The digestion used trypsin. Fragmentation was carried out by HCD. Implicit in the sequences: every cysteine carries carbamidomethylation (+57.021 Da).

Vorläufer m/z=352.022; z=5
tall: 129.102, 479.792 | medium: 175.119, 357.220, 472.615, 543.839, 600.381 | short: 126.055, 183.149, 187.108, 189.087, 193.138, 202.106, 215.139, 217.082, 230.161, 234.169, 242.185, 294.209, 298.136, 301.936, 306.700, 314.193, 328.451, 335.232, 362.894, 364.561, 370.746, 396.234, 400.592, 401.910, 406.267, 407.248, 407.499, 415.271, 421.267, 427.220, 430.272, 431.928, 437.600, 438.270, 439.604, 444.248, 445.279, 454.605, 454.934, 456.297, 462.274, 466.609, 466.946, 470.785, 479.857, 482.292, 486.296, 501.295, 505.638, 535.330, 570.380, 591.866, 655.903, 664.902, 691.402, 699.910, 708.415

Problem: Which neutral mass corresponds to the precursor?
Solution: Computed: 1755.074 Da. Method: (m/z − 1.00728) × 5.

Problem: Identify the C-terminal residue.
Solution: Arginine, written R.

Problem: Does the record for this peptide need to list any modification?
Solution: No.

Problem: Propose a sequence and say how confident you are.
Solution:
1) LKVSELKEELKKRR, 0.99

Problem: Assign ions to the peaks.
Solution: y1 at 175.119; int(VS) at 187.108; int(SE-CO) at 189.087; int(SE) at 217.082; y3++ at 230.161; y5+++ at 234.169; b2 at 242.185; y4++ at 294.209; y2-NH3 at 314.193; y8+++ at 362.894; y9+++ at 400.592; y6-H2O++ at 406.267; y6++ at 415.271; y7-H2O++ at 470.785; y11+++ at 472.615; y7++ at 479.792; y12+++ at 505.638; y8-NH3++ at 535.330; y8++ at 543.839; y4-NH3 at 570.380; y9-NH3++ at 591.866; y9++ at 600.381; y10-H2O++ at 655.903; y10++ at 664.902; y11-NH3++ at 699.910; y11++ at 708.415

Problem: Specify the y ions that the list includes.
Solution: y1, y3, y4, y5, y6, y7, y8, y9, y10, y11 and y12.